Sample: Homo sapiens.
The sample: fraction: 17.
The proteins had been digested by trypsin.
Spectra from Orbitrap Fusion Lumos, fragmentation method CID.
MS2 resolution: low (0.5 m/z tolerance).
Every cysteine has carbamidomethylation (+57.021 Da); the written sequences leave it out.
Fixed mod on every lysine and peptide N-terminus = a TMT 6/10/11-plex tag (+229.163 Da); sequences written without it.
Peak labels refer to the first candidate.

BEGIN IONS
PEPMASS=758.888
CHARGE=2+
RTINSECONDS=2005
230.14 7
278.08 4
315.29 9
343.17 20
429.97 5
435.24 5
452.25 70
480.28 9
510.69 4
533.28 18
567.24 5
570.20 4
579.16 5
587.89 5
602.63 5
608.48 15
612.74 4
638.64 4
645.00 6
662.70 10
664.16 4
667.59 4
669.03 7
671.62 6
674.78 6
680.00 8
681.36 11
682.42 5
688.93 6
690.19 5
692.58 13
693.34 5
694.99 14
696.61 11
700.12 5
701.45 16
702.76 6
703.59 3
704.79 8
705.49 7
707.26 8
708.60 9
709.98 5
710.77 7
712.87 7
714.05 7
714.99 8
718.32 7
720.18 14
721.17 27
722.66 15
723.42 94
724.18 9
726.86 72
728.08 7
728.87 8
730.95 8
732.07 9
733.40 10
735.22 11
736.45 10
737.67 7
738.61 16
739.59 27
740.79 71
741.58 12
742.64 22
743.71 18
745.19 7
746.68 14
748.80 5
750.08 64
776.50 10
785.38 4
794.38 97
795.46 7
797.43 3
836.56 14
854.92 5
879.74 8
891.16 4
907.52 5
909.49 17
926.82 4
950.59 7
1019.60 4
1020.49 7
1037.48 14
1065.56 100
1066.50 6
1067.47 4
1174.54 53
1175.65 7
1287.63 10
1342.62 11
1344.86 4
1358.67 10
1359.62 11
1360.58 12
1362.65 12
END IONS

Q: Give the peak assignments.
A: y3+ +YNR at 452.25, y4+ +D at 567.24, y5+ +N at 681.36, y6+ +I at 794.38, y7+ +D at 909.49, y8+ +Q at 1037.48, y9+ +H at 1174.54, y9++ at 587.89, b1+ +L at 343.17, b2+ +H at 480.28, b3+ +Q at 608.48, b4+ +D at 723.42, b5+ +I at 836.56, b6+ +N at 950.59, b7+ +D at 1065.56, b7++ at 533.28, b9+ +YN at 1342.62, y3-NH3+ at 435.24, y8-NH3+ at 1020.49, b4-H2O+ at 705.49, a1+ at 315.29, precursor-H2O++ at 750.08, y5+ 13C at 682.42, y6+ 13C at 795.46, b7+ 13C at 1066.50, y9+ 13C at 1175.65

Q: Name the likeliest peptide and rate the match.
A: LHQDINDYNR
Match confidence: 0.99
Other candidates: n/a

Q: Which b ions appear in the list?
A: b1, b2, b3, b4, b5, b6, b7 and b9.